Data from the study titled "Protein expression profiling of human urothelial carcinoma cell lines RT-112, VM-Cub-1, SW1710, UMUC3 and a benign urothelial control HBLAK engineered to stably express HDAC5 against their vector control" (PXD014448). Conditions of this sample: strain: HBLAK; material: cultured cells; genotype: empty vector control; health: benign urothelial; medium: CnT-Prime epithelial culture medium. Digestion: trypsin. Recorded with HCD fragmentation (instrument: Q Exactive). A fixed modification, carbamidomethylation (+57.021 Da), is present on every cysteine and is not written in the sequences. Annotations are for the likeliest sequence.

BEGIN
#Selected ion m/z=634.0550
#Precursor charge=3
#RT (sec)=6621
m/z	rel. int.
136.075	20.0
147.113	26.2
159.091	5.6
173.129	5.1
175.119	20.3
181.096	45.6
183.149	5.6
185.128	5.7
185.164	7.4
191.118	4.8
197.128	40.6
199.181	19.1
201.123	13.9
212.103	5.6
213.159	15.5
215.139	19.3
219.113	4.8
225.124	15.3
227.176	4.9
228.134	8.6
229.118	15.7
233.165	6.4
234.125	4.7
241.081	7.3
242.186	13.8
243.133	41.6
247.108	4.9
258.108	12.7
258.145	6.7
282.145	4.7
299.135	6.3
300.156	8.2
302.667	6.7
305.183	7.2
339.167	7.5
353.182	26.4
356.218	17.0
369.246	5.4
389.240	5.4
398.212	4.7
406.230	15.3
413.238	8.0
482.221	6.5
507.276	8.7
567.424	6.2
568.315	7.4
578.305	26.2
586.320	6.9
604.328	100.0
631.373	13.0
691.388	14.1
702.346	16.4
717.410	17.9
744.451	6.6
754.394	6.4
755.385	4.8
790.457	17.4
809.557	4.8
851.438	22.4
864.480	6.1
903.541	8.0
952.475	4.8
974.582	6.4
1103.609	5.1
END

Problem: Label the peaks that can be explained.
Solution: 604.328 [y6], 147.113 [y1], 717.410 [y7], 356.218 [int(LLE)], 406.230 [y4], 242.186 [b2], 507.276 [y5], 300.156 [int(PTT)], 413.238 [int(LPTT)], 305.183 [y3], 586.320 [y6-H2O], 302.667 [y6^2], 567.424 [b5], 864.480 [y8], 809.557 [b7], 282.145 [int(PTT-H2O)]

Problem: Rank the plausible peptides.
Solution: LKLVLLELNFLPTTGTK, 0.99

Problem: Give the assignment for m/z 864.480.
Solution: Assignment for m/z 864.480: y8, i.e. the last 8 residues (FLPTTGTK), charge 1+.

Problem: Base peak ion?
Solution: That peak, m/z 604.328, is y6: the last 6 residues (PTTGTK), charge 1+.

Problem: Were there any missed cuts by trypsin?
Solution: 1 altogether: after K2.

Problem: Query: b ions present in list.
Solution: b2, b5 and b7.